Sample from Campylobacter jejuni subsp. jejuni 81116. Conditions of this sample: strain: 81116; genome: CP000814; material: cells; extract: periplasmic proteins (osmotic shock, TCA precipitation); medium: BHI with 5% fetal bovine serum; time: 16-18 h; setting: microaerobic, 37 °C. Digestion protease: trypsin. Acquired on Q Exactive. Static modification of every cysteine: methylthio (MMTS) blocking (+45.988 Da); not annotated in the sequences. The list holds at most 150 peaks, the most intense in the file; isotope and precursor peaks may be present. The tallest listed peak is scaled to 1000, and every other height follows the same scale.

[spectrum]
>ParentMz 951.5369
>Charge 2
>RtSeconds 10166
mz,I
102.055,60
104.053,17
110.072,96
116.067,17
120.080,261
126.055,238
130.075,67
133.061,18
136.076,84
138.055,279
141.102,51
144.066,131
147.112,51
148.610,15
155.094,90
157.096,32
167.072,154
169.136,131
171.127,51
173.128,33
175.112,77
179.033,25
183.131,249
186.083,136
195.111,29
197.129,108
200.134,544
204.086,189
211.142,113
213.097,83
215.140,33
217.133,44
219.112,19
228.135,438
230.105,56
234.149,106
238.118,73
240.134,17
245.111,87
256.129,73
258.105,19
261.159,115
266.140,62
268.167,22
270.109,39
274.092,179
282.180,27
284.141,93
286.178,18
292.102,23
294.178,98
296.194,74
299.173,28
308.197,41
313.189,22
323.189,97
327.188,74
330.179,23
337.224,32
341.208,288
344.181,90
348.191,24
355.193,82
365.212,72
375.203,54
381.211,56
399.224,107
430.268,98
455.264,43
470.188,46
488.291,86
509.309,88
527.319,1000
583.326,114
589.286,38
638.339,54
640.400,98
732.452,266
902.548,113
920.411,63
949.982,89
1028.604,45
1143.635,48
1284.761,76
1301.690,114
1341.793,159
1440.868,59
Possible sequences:
#1 NIIFLSADAFGILPPVSK [0.99]
Formula: C91H144N20O24
Error: -3.7 ppm
Protein: Phosphoenolpyruvate carboxykinase (ATP) (pckA, A8FLY1)
Residues: 336-353
Taxon: Campylobacter jejuni
Measured neutral mass: 1901.059 Da
Fragment ions: 147.11 is y1 +K, 234.15 is y2 +S, 430.27 is y4 +PV, 527.32 is y5 +P, 640.40 is y6 +L, 1028.60 is y10, 1143.64 is y11 +D, 1301.69 is y13 +SA, 228.14 is b2 +NI, 488.29 is b4 +IF, 509.31 is y5-H2O, 294.18 is PPV internal, 308.20 is LPP internal, 330.18 is FLS-H2O internal, 348.19 is FLS internal, 381.21 is PPVS internal, 120.08 is imm. F